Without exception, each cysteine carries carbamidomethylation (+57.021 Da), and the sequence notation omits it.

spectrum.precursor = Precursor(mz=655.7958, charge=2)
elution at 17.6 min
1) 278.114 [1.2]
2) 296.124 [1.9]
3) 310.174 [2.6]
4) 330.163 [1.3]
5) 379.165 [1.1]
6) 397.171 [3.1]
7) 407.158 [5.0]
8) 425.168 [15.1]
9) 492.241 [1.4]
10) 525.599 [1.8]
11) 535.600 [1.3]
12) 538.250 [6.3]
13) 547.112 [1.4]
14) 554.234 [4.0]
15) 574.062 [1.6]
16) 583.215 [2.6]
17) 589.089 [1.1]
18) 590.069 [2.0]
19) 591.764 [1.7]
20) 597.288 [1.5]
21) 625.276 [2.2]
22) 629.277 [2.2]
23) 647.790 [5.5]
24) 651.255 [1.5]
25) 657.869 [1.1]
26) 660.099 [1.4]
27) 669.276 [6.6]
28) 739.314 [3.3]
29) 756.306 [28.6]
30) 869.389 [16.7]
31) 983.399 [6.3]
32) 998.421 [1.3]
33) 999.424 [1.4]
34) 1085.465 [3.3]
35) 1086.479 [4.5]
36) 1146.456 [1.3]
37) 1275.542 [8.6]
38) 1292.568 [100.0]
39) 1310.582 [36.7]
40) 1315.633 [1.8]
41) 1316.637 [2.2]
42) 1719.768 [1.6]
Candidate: QPSELSDEDYK
Estimated confidence: very high, 99%
Modified residues: none
Calculated monoisotopic mass: 1309.5674 Da
Intensity explained: 46%
Backbone bonds with an ion: 7 of 10
Observed mass: 1309.577 Da
Ion assignments:
| m/z | ion |
|---|---|
| 296.124 | b3-NH3 |
| 310.174 | y2 |
| 425.168 | b4-NH3 |
| 538.250 | b5-NH3 |
| 591.764 | y10 2+ |
| 625.276 | b6-NH3 |
| 629.277 | int(PSELSD) |
| 651.255 | y5-H2O |
| 669.276 | y5 |
| 756.306 | y6 |
| 869.389 | y7 |
| 983.399 | b9-H2O |
| 998.421 | y8 |
| 999.424 | y8 isotope |
| 1085.465 | y9 |
| 1146.456 | b10-H2O |
| 1310.582 | precursor |

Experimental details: Sample source (organism): Flavobacterium johnsoniae. Protease for the digest: trypsin. The spectra were recorded on timsTOF Pro.